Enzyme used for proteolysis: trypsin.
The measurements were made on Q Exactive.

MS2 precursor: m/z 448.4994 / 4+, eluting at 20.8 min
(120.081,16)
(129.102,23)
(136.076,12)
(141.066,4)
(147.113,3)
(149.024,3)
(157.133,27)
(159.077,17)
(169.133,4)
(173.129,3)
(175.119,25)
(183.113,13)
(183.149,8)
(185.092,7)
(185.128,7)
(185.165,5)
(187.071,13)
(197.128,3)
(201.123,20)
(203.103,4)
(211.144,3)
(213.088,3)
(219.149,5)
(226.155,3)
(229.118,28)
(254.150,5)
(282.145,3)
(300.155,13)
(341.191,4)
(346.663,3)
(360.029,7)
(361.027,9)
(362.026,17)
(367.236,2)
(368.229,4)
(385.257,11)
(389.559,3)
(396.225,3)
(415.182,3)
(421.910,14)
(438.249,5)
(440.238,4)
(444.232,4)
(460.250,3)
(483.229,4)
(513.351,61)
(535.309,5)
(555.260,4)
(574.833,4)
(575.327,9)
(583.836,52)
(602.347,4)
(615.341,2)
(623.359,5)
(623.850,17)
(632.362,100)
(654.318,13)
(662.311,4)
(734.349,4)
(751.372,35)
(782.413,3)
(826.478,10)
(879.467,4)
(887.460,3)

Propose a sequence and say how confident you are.
IDAIDPPSRPTDKPLR (secure)

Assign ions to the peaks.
{"175.119": "y1", "385.257": "y3", "513.351": "y4", "826.478": "y7", "535.309": "y9^2+", "583.836": "y10^2+", "389.559": "y10^3+", "632.362": "y11^2+", "421.910": "y11^3+", "460.250": "y12^3+", "229.118": "b2", "300.155": "b3", "368.229": "y3-17", "574.833": "y10-18^2+", "575.327": "y10-17^2+", "623.359": "y11-18^2+", "623.850": "y11-17^2+", "282.145": "b3-18", "201.123": "a2", "157.133": "internal AI-28", "159.077": "internal DA-28", "183.149": "internal PL-28", "185.092": "internal PS", "185.128": "internal AI", "187.071": "internal DA", "211.144": "internal PL", "213.088": "internal DP", "226.155": "internal KP", "341.191": "internal PSR", "415.182": "internal DAID", "438.249": "internal PPSR", "654.318": "internal PSRPTD"}

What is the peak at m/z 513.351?
The peak at m/z 513.351 is assigned to y4, which represents the last 4 residues (KPLR), charge 1+.

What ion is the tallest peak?
m/z 632.362 is due to y11^2+, that is, the last 11 residues (PPSRPTDKPLR), charge 2+.